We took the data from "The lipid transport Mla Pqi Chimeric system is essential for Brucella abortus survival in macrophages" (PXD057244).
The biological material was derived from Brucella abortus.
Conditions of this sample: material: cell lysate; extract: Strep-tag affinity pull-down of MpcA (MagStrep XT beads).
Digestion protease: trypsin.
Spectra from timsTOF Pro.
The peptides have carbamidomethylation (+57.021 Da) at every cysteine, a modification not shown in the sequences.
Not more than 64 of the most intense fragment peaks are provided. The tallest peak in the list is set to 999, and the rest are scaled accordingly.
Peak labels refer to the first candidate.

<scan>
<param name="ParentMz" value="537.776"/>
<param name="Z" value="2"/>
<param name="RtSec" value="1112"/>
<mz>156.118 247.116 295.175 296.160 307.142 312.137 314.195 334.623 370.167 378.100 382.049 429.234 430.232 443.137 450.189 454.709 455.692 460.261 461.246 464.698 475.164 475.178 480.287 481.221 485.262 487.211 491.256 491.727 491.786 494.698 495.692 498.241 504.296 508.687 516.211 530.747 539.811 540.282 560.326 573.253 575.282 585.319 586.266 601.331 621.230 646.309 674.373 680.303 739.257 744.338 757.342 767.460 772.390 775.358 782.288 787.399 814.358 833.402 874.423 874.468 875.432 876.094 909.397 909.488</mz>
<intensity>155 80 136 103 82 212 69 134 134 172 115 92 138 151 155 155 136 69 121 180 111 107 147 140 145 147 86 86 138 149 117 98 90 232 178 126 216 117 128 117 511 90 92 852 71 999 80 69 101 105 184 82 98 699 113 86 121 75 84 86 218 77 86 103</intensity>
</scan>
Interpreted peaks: 429.234 (b4) | 460.261 (y4) | 485.262 (y9-H2O++) | 575.282 (y5) | 646.309 (y6) | 757.342 (y7-H2O) | 775.358 (y7) | 874.423 (y8)
Match: SLVEAN[Deamidated]GEVR (0.95)
Modifications: deamidation on N6 | Molecular formula: C44H75N13O18 | Theoretical neutral mass: 1073.5353 Da | Share of listed intensity explained: 27% | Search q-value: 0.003 | Source protein: Bacterial surface antigen (D15) domain-containing protein (BruAb1_0048, Q57FW8) | Residues: 556-565